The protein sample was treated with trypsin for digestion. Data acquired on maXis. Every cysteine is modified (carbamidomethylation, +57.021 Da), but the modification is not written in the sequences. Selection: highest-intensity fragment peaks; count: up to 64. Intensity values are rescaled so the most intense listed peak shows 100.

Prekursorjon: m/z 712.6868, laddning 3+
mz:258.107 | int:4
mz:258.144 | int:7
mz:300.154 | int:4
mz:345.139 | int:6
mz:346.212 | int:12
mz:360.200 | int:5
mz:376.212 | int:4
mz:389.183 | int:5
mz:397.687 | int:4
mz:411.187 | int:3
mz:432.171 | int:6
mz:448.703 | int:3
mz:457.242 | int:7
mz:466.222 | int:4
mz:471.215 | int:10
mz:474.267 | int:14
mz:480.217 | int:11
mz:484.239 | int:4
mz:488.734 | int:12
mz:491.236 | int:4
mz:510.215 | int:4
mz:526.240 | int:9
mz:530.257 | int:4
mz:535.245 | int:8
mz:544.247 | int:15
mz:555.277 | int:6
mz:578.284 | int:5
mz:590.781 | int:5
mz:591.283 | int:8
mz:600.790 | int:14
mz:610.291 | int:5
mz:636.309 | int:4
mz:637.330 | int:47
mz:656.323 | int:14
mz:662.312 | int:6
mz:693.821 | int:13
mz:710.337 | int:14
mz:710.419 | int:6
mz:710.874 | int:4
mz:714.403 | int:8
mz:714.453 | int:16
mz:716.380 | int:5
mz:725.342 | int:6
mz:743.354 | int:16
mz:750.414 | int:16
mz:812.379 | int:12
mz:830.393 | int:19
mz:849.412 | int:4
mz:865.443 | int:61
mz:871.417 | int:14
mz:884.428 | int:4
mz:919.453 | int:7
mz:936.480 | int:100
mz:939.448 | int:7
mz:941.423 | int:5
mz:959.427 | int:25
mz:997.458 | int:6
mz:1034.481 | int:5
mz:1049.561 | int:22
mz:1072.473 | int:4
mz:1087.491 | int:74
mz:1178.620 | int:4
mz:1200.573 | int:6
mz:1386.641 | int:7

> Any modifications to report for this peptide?
The answer is no.

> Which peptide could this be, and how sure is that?
KPEEATSSEQIADLYQAQK
Estimated confidence: almost certain, 99%
Lower-ranked matches: nothing close

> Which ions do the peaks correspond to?
258.107 is internal-EQ, 258.144 is y2-NH3, 300.154 is internal-IAD, 345.139 is internal-SEQ, 346.212 is y3, 432.171 is internal-SSEQ, 457.242 is y4-NH3, 471.215 is b9-H2O^2, 474.267 is y4, 480.217 is b9^2, 484.239 is b4, 535.245 is b10-H2O^2, 544.247 is b10^2, 555.277 is b5, 600.790 is b11^2, 636.309 is b12^2, 637.330 is y5, 656.323 is b6, 693.821 is b13^2, 725.342 is b7-H2O, 743.354 is b7, 750.414 is y6, 812.379 is b8-H2O, 830.393 is b8, 865.443 is y7, 919.453 is y8-NH3, 936.480 is y8, 941.423 is b9-H2O, 959.427 is b9, 1049.561 is y9, 1087.491 is b10, 1200.573 is b11, 1386.641 is b13

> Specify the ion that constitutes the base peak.
At m/z 936.480 the ion is y8, which denotes the last 8 residues (ADLYQAQK), charge 1+.